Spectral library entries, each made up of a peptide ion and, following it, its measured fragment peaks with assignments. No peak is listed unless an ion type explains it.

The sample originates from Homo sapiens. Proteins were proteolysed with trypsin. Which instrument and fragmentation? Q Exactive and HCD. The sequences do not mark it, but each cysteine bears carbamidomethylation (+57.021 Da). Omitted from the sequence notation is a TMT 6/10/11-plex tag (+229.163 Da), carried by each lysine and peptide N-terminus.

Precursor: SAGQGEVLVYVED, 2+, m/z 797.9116
134.045 5 y1+
136.076 28 Y immonium
185.165 4 internal-VL-CO
187.072 6 internal-GE
201.123 10 internal-EV-CO
213.160 5 internal-VL
229.118 10 internal-EV
230.170 28 whole tag
235.144 26 internal-VY-CO
245.077 30 y2-H2O+
263.088 3 y2+
263.139 13 internal-VY
289.206 3 a1+
317.202 5 b1+
388.239 6 b2+
445.262 6 b3+
573.320 18 b4+
630.341 14 b5+
731.388 10 a6+
759.383 100 b6+
830.457 11 a7+
858.452 88 b7+
943.544 6 a8+
971.536 59 b8+
1042.607 2 a9+
1070.605 18 b9+
Estimated confidence: confident, 99%

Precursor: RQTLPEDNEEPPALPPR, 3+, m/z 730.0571
169.097 6 internal-PA
175.119 19 y1+
227.102 5 internal-PE
230.170 66 whole tag
255.145 6 y2-NH3+
266.151 6 internal-PPA
282.180 6 internal-PAL
325.703 26 y6++
342.130 4 internal-PED
352.198 23 y3-NH3+
369.225 29 y3+
374.229 17 y7++
379.234 8 internal-PPAL
386.270 6 b1+
477.781 18 b6++
482.309 18 y4+
535.295 62 b7++
553.343 9 y5+
592.317 39 b8++
650.399 44 y6+
656.838 24 b9++
711.435 6 b4-NH3+
721.360 21 b10++
747.452 100 y7+
769.882 6 b11++
1069.591 12 b7+
1312.663 7 b9+
Estimated confidence: confident, 99%

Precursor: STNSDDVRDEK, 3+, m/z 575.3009
230.170 28 whole tag
289.207 2 a1+
317.203 2 b1+
371.203 2 internal-DVR
376.276 10 y1+
380.213 5 y4-NH3++
388.725 2 y4++
390.255 1 a2+
418.250 5 b2+
438.261 100 y5++
486.233 1 internal-DDVR
487.309 1 y2-H2O+
495.776 10 y6++
505.319 10 y2+
532.292 4 b3+
569.299 2 parent-H2O+++
610.289 1 b9++
619.322 2 b4+
620.344 16 y3+
704.350 2 y10++
734.351 14 b5+
759.419 6 y4-NH3+
831.374 2 b6-H2O+
849.378 42 b6+
Estimated confidence: confident, 99%